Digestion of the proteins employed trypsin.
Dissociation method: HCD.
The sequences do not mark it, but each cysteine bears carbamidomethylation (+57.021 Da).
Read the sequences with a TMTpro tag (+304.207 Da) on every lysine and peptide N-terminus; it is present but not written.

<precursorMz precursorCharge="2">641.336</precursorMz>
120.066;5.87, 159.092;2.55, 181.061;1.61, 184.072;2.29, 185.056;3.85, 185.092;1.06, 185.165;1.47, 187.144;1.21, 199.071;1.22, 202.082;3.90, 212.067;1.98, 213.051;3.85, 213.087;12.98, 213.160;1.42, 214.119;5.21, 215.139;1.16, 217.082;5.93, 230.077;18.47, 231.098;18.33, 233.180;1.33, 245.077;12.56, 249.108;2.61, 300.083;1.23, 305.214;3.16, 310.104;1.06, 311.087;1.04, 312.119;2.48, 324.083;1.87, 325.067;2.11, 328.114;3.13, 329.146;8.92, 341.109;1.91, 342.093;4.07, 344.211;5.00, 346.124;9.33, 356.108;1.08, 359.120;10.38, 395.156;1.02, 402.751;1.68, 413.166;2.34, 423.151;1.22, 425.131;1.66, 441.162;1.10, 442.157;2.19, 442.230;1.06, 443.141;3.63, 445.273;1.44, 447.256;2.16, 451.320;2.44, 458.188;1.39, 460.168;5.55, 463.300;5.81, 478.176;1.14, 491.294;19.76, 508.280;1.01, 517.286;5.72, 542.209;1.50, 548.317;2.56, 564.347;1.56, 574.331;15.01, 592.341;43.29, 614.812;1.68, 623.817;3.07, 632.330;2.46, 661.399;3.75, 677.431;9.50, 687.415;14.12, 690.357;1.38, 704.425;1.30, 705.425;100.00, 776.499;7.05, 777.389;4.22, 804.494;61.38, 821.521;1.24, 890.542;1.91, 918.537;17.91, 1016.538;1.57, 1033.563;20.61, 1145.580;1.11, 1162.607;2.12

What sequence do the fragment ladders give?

A precursor at m/z 641.336 with charge 2+ means a neutral mass of 1280.657 Da.

The y series goes from the C-terminus, and its starting value is water plus a proton (19.018):
y1 120.066: +101.048 = T
y2 249.108: +129.042 = E
y4 478.176: +229.068 = a gap consistent with D + N
MH+ - last y ion: 803.49 = unidentified residues

From the N-terminus, the b series, with one proton (1.007) as its origin:
b1 491.294: +490.287 = W with the terminal +304.21
b2 592.341: +101.047 = T
b3 705.425: +113.084 = L/I
b4 804.494: +99.069 = V
b5 918.537: +114.043 = N
b6 1033.563: +115.026 = D
b7 1162.607: +129.044 = E
From the last b ion to the whole peptide (MH+ - H2O): 101.05 = T

The peptide comes out as WTLVNDET, calculated mass 1280.657 Da. These steps cannot tell L from I.

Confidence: secure
Peak annotations:
m/z 120.066: y1+
m/z 249.108: y2+
m/z 478.176: y4+
m/z 491.294: b1+
m/z 592.341: b2+
m/z 705.425: b3+
m/z 804.494: b4+
m/z 918.537: b5+
m/z 1033.563: b6+
m/z 1162.607: b7+
m/z 231.098: y2-H2O+
m/z 346.124: y3-H2O+
m/z 460.168: y4-H2O+
m/z 574.331: b2-H2O+
m/z 687.415: b3-H2O+
m/z 1016.538: b6-NH3+
m/z 1145.580: b7-NH3+
m/z 463.300: a1+
m/z 564.347: a2+
m/z 677.431: a3+
m/z 776.499: a4+
m/z 890.542: a5+
m/z 632.330: p-H2O++
m/z 185.165: int(LV-CO)
m/z 187.144: int(TL-CO)
m/z 202.082: int(ND-CO)
m/z 213.160: int(LV)
m/z 214.119: int(VN)
m/z 215.139: int(TL)
m/z 217.082: int(DE-CO)
m/z 230.077: int(ND)
m/z 245.077: int(DE)
m/z 329.146: int(VND)
m/z 341.109: int(NDE-H2O)
m/z 359.120: int(NDE)
m/z 442.230: int(LVND)
m/z 458.188: int(VNDE)
m/z 159.092: imm W
m/z 305.214: whole tag